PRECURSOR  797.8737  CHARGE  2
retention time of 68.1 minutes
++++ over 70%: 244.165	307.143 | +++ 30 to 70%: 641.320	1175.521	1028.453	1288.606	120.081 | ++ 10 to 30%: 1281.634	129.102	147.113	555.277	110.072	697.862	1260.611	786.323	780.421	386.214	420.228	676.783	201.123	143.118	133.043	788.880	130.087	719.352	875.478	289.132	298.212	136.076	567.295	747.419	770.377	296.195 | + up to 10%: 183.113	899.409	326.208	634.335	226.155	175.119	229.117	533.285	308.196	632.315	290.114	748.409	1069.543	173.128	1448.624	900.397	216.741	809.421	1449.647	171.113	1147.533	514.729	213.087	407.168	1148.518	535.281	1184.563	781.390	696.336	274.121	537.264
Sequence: [+42.0106]-DVEREDIEFIC[+57.0215]K (0.80) / anything else (0.20)
Precursor neutral mass: 1593.733 Da
Peak annotations:
- F immonium, 120.081
- y1-18, 129.102
- y1-17, 130.087
- C(cam) immonium, 133.043
- y1, 147.113
- a2, 229.117
- y2-18, 289.132
- y2-17, 290.114
- y2, 307.143
- y3, 420.228
- b8^2+, 514.729
- y4, 567.295
- y5, 696.336
- y11^2+, 719.352
- b6, 786.323
- y6, 809.421
- b7, 899.409
- b8, 1028.453
- b9, 1175.521
- a10, 1260.611
- b10, 1288.606
- b11, 1448.624

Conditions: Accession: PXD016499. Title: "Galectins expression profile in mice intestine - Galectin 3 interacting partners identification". Taxon: Mus musculus. Recorded for this sample: strain: C57BL/6; material: jejunum enterocytes. Peptides were produced with trypsin as the protease. Acquired with HCD fragmentation.